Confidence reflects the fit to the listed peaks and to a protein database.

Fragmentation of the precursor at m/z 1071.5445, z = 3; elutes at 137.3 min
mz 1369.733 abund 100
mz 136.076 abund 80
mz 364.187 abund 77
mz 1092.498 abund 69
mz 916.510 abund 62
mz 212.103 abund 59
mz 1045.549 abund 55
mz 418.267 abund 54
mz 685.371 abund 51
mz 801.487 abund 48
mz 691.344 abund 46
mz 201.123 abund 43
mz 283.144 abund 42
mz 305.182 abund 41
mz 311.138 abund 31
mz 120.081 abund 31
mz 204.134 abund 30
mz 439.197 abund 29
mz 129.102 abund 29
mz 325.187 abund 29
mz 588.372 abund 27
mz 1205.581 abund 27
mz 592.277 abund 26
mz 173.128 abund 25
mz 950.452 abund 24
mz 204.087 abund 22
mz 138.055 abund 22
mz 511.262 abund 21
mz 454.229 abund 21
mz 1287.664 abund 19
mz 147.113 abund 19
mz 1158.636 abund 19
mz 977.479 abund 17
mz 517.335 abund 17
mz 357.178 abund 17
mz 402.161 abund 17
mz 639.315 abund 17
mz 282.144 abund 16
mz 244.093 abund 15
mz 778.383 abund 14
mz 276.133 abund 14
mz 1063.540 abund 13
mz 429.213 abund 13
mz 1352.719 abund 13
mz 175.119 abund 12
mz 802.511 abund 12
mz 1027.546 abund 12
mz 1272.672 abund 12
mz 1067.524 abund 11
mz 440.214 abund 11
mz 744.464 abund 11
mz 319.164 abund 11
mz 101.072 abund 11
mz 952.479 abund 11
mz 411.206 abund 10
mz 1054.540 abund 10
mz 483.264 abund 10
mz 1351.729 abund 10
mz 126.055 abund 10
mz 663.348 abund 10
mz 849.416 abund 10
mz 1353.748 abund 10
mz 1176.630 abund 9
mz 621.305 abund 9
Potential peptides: {"SIYFQPPSFYVSAQDLPNIEN[+0.9840]GGVAVLTGK": 0.99}
Modifications: deamidation on N21
Elemental formula: C148H222N34O46
Precursor error: +1.2 ppm
Matched intensity: 79%
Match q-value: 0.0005
Protein match: Apoptosis-inducing factor 1, mitochondrial (Aifm1, Q9Z0X1)
Taxon: Mus musculus
Precursor neutral mass: 3211.612 Da
Residues the ladder does not order: S1-I2, F4-Q5, P6-F9, Y10-L16, G23-V24
Peak identities: 101.072 = imm. Q; 120.081 = imm. F; 129.102 = y(1)-H2O; 136.076 = imm. Y; 147.113 = y(1); 173.128 = a(2); 201.123 = b(2); 204.134 = y(2); 212.103 = PN internal; 244.093 = QD internal; 276.133 = FQ internal; 282.144 = PPS internal; 283.144 = YF-CO internal; 305.182 = y(3); 311.138 = YF internal; 325.187 = LPN internal; 357.178 = QDL internal; 364.187 = b(3); 402.161 = SAQD internal; 418.267 = y(4); 429.213 = PPSF internal; 439.197 = YFQ internal; 440.214 = DLPN internal; 454.229 = QDLP internal; 517.335 = y(5); 588.372 = y(6); 592.277 = PPSFY internal; 621.305 = b(5)-H2O; 639.315 = b(5); 685.371 = y(14)²⁺; 691.344 = PPSFYV internal; 744.464 = y(8); 801.487 = y(9); 916.510 = y(10); 1027.546 = y(11)-H2O; 1045.549 = y(11); 1067.524 = b(9); 1158.636 = y(12); 1272.672 = y(13); 1287.664 = y(25)²⁺; 1351.729 = y(14)-H2O; 1352.719 = y(14)-NH3; 1369.733 = y(14)

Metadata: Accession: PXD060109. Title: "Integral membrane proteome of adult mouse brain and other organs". The sample derives from Mus musculus. Conditions of this sample: genotype: wild type; material: forebrain; extract: integral membrane fraction (carbonate-extracted); time: adult. Proteolysis: trypsin.